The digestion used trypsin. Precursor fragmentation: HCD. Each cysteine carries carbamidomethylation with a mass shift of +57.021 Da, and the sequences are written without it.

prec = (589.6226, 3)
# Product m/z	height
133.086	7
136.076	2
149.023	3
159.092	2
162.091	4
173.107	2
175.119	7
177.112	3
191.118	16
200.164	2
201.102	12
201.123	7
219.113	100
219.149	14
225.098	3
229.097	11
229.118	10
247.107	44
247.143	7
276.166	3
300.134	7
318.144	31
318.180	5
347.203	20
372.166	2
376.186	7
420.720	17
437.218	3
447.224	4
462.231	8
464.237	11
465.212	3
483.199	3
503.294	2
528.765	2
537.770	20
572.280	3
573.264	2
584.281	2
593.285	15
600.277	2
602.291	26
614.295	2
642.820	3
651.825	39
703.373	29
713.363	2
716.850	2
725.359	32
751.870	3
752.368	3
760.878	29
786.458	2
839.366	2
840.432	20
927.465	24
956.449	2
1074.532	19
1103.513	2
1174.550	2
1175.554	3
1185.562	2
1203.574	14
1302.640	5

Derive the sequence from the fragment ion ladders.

A neutral mass of 1765.846 Da follows from the precursor at m/z 589.6226 with charge 3+.

The y-ion series, read from the C-terminus, with a start of 19.018 (water plus a proton):
y1 175.119: +156.101 = R
y2 276.166: +101.047 = T
y3 347.203: +71.037 = A
y4 462.231: +115.028 = D
y6 703.373: +241.142 = tentatively L/I + Q, order unknown
y7 840.432: +137.059 = H
y8 927.465: +87.033 = S
y9 1074.532: +147.067 = F
y10 1203.574: +129.042 = E
y11 1302.640: +99.066 = V
Remainder from the last y ion to MH+: 464.21 = unidentified residues

Start at 1.007 (a proton) and follow the b series from the N-terminus:
b2 247.107: +246.100 = tentatively M(+15.99) + V, order unknown
b3 318.144: +71.037 = A
b4 465.212: +147.068 = F

The steps fix [246.100 Da]AFVEFSH[241.142 Da]DATR, where a mass stands for residues that they leave open.

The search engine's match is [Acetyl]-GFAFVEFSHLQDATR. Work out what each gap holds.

246.100: [Acetyl]-GF, 246.100 by calculation
241.142: LQ, 241.143 by calculation
Total: 1765.842 Da calculated, 1765.846 Da from the precursor.

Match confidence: 0.99
Peaks accounted for:
175.119: y1
276.166: y2
347.203: y3
462.231: y4
703.373: y6
840.432: y7
420.720: y7++
927.465: y8
464.237: y8++
1074.532: y9
537.770: y9++
1203.574: y10
602.291: y10++
1302.640: y11
651.825: y11++
725.359: y12++
760.878: y13++
247.107: b2
318.144: b3
465.212: b4
572.280: y5-H2O
573.264: y5-NH3
528.765: y9-H2O++
1185.562: y10-H2O
593.285: y10-H2O++
642.820: y11-H2O++
716.850: y12-NH3++
751.870: y13-H2O++
752.368: y13-NH3++
229.097: b2-H2O
300.134: b3-H2O
219.113: a2
437.218: a4
201.123: int. VE-CO
219.149: int. FV-CO
225.098: int. SH
229.118: int. VE
247.143: int. FV
318.180: int. AFV
372.166: int. FSH
376.186: int. FVE
447.224: int. AFVE